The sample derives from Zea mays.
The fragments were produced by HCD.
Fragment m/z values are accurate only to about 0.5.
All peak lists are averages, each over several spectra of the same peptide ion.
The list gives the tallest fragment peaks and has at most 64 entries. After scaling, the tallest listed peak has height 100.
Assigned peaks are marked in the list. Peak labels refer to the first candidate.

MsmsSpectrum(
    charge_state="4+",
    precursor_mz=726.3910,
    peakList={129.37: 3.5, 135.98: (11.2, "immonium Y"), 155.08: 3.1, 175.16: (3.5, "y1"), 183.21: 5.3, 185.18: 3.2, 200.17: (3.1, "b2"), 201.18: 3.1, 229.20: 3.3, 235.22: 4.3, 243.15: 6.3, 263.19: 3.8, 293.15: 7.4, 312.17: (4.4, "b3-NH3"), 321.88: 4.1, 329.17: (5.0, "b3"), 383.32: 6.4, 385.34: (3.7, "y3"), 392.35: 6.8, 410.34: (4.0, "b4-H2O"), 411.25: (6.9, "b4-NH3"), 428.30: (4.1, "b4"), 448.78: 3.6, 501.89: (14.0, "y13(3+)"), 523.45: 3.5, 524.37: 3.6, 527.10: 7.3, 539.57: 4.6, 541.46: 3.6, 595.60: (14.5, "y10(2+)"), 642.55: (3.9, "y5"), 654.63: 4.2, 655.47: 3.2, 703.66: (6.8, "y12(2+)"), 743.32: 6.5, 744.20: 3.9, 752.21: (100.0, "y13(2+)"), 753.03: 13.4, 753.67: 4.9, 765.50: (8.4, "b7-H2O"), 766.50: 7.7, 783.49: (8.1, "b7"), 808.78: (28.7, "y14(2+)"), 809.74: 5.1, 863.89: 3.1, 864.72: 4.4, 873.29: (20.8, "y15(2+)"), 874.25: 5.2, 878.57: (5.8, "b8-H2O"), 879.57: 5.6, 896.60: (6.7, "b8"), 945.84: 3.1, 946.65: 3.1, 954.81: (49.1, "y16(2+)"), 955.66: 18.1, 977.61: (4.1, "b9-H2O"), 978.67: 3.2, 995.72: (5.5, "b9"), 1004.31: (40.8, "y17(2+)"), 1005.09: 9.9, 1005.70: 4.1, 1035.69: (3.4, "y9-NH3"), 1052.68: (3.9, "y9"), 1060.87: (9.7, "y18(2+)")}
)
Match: QAEVLNQIVYELPSEHPLAETRPLR
ID confidence: 99%
Mods: none
Matched intensity: 66%
Backbone bonds with an ion: 15 of 24
Order not fixed by the main ion series: Q1-A2, L5-Q7, S14-E15, P17-E20, T21-R22, P23-L24